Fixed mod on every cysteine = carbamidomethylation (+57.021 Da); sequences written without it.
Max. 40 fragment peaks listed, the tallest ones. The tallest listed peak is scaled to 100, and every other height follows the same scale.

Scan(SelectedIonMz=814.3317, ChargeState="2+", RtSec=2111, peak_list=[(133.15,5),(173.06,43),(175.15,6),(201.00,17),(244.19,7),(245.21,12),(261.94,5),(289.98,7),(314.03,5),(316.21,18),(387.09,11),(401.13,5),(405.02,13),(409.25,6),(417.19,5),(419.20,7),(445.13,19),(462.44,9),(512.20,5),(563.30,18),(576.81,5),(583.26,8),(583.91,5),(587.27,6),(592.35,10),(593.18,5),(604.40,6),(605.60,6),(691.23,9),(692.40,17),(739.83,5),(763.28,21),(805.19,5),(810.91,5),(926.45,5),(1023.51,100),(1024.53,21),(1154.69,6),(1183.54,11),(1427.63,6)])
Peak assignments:
y1 +R: 175.15
y3 +ED: 419.20
y5 +GS: 563.30
y6 +E: 692.40
y7 +A: 763.28
y8 +Y: 926.45
y9 +P: 1023.51
y9²⁺: 512.20
y10 +C: 1183.54
y10²⁺: 592.35
y12 +DE: 1427.63
b2 +SI: 201.00
b3 +D: 316.21
b4 +E: 445.13
y3-H2O: 401.13
y10-H2O²⁺: 583.26
b5-H2O: 587.27
a2: 173.06
a4: 417.19
y9+i: 1024.53
What it could be: {"SIDECPYAEGSEDR": "firm, 99%"}
Modifications: only the fixed ones; Calculated monoisotopic mass: 1626.6468 Da; Explained intensity: 72%; Order not shown by the fragments: S1-I2, G10-S11, E12-D13

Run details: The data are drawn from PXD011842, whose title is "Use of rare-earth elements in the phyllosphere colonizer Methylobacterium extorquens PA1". In terms of species, the sample is from Methylorubrum extorquens PA1. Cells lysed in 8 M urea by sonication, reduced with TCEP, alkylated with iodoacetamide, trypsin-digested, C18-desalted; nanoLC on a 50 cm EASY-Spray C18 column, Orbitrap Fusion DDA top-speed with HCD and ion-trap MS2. Conditions of this sample: strain: PA1; material: bacterial cells; setting: in planta (Arabidopsis thaliana phyllosphere). Digestion protease: trypsin. MS2 spectra: HCD, acquired on Orbitrap Fusion. Fragment tolerance: 0.5 m/z.